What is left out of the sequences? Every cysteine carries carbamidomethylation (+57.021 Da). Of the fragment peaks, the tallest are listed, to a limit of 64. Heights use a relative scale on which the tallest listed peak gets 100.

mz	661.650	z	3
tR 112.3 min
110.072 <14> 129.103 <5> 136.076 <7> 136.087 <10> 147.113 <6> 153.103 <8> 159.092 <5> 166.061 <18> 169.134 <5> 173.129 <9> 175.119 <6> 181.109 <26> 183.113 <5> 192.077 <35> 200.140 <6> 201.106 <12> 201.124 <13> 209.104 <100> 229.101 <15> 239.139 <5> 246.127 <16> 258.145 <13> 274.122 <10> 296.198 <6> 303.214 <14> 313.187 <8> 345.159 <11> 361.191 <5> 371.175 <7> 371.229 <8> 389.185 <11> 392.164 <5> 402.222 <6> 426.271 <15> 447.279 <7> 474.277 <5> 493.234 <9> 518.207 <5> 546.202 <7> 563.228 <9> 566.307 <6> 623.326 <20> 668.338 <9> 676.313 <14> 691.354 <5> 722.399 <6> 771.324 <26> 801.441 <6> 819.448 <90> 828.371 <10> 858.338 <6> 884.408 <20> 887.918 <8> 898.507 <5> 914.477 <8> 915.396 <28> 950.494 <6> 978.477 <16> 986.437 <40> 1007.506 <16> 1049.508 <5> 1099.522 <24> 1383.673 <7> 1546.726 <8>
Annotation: y1 147.113, y2 303.214, y5 668.338, y6 828.371, y7 915.396, y8 986.437, y9 1099.522, y12 1383.673, y13 1546.726, y15++ 887.918, b2 209.104, b7 771.324, b8 884.408, y1-H2O 129.103, a2 181.109, int(PMY) 392.164, int(PMYGN) 563.228, int(PMYGNI) 676.313, H immonium 110.072, Y immonium 136.076
Candidates:
1) AHPMYGNILASCSYDRK [99%]
Chemical formula: C85H131N25O26S2; Calculated mass: 1981.9139 Da; Intensity explained: 43%; Source protein: Protein SEC13 homolog (SEC13, P55735); Residues whose order the peaks leave open: A1-H2, P3-M4, G6-N7, S13-D15

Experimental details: The sample under study is from Homo sapiens. Recorded for this sample: strain: HEK293T; material: cells; method: Q Exactive, data-dependent MS/MS. The method of fragmentation was HCD.